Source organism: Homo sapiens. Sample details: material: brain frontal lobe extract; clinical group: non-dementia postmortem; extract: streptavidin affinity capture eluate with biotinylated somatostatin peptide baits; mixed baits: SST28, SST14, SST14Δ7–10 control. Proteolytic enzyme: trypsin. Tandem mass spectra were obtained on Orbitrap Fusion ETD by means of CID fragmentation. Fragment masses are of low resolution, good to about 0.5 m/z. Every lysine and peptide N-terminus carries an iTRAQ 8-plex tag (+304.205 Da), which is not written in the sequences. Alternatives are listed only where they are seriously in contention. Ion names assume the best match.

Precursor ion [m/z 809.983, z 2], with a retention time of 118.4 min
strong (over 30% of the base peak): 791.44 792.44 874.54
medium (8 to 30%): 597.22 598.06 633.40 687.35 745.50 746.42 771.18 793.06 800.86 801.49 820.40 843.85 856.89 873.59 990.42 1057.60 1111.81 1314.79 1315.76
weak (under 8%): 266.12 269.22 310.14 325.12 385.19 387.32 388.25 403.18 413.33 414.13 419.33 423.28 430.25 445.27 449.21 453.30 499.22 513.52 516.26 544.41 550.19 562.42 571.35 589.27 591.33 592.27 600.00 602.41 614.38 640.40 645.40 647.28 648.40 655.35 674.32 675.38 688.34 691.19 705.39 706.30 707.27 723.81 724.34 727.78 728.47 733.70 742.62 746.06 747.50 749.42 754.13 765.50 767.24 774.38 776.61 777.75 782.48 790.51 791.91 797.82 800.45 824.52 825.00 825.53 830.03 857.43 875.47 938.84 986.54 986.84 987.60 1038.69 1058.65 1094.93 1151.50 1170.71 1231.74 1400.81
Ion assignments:
y4	388.25
y6	648.40
y7	745.50
y8	873.59
y9	986.54
y10	1057.60
y11	1170.71
b2	449.21
b3	562.42
b4	633.40
b6	874.54
b9	1231.74
b3-H2O	544.41
b6-NH3	857.43
p-H2O^2	800.86
b6+i	875.47
y10+i	1058.65
Potential peptides:
  GSLALQPFLVGGR (confidence 99%)
Mods: only the fixed ones
Chemical formula: C67[13C]7H123N20[15N]O19
Theoretical neutral mass: 1617.9509 Da
Intensity explained: 19%
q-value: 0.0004
Residues the ladder does not order: G1-S2, F8-L9, V10-R13